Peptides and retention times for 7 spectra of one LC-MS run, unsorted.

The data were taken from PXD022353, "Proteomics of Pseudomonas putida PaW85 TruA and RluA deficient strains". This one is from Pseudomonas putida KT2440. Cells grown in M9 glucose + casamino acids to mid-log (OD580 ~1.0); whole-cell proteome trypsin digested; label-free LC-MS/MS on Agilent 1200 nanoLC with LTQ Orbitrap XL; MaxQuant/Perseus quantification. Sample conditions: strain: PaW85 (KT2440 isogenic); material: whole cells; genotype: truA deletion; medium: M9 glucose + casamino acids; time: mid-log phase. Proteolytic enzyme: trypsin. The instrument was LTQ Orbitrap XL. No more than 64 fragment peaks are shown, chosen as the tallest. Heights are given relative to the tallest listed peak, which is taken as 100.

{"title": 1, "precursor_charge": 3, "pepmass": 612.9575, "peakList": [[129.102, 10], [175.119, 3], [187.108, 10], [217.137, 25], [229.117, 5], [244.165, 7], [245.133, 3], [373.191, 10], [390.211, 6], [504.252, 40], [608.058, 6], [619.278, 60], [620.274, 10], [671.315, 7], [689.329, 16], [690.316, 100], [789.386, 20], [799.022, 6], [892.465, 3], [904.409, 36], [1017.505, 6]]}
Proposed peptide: MIQTQSMLDVADNSGAR (confidence 99%)
Explained peaks: {"y1": 175.119, "a2": 217.137, "int. LD": 229.117, "b2": 245.133, "b3": 373.191, "y4": 390.211, "y5": 504.252, "y6": 619.278, "b6-H2O": 671.315, "b6": 689.329, "y7": 690.316, "y8": 789.386, "y9": 904.409, "y10": 1017.505}
tR = 134.8 min

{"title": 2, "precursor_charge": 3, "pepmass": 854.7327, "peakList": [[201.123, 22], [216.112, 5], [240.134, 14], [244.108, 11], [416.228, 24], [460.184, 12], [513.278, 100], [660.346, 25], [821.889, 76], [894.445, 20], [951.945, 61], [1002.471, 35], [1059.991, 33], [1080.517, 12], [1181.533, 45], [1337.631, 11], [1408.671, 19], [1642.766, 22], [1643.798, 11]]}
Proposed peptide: VTGWDTPYPHAQEWAYFPGPSR (confidence 99%)
Explained peaks: {"b2": 201.123, "int. GW-CO": 216.112, "b3-H2O": 240.134, "int. GW": 244.108, "y4": 416.228, "int. TGWD": 460.184, "y5": 513.278, "y6": 660.346, "y14 2+": 821.889, "y8": 894.445, "b16 2+": 951.945, "y17 2+": 1002.471, "y18 2+": 1059.991, "y9": 1080.517, "y20 2+": 1181.533, "y11": 1337.631, "y12": 1408.671, "y14": 1642.766}
tR = 184.7 min

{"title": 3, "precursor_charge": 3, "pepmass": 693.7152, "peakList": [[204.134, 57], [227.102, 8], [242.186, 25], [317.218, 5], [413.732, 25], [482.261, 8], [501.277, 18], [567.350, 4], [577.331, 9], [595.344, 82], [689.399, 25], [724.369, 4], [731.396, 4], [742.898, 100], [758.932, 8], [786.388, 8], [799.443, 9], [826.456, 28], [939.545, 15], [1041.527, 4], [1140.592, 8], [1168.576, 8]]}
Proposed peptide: [Gln->pyro-Glu]-QELKIPEGYVLHAMVAIGK (confidence 99%)
Explained peaks: {"y2": 204.134, "int. PE": 227.102, "int. LK": 242.186, "y3": 317.218, "y8 2+": 413.732, "b4": 482.261, "a5": 567.350, "b5-H2O": 577.331, "b5": 595.344, "y7": 689.399, "b13 2+": 731.396, "y14 2+": 742.898, "y15 2+": 799.443, "y8": 826.456, "y9": 939.545, "b9": 1041.527, "b10": 1140.592}
tR = 225.1 min

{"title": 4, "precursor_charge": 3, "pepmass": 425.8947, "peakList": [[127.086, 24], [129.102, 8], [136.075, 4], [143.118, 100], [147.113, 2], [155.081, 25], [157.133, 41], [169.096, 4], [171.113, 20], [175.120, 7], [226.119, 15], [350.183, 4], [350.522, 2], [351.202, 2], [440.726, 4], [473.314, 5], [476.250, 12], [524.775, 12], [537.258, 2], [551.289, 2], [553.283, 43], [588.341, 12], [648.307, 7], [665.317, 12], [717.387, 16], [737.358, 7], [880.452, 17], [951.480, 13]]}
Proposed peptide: GIGPAYEDKVAR (confidence 99%)
Explained peaks: {"int. GP-CO": 127.086, "imm Y": 136.075, "a2": 143.118, "int. GP": 155.081, "int. PA": 169.096, "b2": 171.113, "y1": 175.120, "int. GPA": 226.119, "y9 3+": 350.183, "y7 2+": 440.726, "y4": 473.314, "y8 2+": 476.250, "y9 2+": 524.775, "b11 2+": 551.289, "y10 2+": 553.283, "y5": 588.341, "y6": 717.387, "y7": 880.452, "y8": 951.480}
tR = 67.3 min

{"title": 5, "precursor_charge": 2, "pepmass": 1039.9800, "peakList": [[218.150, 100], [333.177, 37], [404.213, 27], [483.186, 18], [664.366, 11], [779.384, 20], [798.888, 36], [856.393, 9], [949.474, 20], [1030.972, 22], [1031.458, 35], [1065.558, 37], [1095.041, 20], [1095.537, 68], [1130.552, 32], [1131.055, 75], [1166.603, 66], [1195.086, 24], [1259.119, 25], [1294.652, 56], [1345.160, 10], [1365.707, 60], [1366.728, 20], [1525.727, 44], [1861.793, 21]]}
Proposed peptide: YGFDAC[Carbamidomethyl]AQTSAKDFLADAK (confidence 99%)
Explained peaks: {"y2": 218.150, "y3": 333.177, "y4": 404.213, "b4": 483.186, "y6": 664.366, "y7": 779.384, "y15 2+": 798.888, "y16 2+": 856.393, "p-H2O 2+": 1030.972, "p-NH3 2+": 1031.458, "y10": 1065.558, "y11": 1166.603, "y12": 1294.652, "y13": 1365.707, "y14": 1525.727, "b17": 1861.793}
tR = 161.6 min

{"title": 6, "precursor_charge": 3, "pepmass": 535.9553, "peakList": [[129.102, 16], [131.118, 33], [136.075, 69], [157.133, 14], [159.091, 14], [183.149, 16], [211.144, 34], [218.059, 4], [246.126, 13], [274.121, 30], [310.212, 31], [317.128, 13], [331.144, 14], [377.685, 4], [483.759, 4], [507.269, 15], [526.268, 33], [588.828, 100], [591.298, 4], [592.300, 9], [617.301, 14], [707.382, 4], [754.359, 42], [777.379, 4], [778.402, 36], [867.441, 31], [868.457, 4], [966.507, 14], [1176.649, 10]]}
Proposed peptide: LC[Carbamidomethyl]GVPLVIHEQNAR (confidence 99%)
Explained peaks: {"int. PL-CO": 183.149, "int. PL": 211.144, "int. C[Carbamidomethyl]G": 218.059, "a2": 246.126, "b2": 274.121, "int. VPL": 310.212, "int. C[Carbamidomethyl]GV": 317.128, "b3": 331.144, "y6 2+": 377.685, "y8 2+": 483.759, "y10 2+": 588.828, "y5": 617.301, "y6": 754.359, "y7": 867.441, "y8": 966.507, "y10": 1176.649}
tR = 115.9 min

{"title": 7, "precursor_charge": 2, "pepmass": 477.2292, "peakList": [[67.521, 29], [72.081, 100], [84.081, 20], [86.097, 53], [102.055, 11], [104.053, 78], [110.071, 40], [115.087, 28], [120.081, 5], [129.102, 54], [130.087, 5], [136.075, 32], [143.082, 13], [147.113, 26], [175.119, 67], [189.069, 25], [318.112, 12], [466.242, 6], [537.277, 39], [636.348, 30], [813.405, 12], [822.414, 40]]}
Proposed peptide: MGEVAYQR (confidence 99%)
Explained peaks: {"imm V": 72.081, "imm E": 102.055, "imm M": 104.053, "imm Y": 136.075, "y1": 175.119, "b2": 189.069, "b3": 318.112, "y3": 466.242, "y4": 537.277, "y5": 636.348, "y7": 822.414}
tR = 54.2 min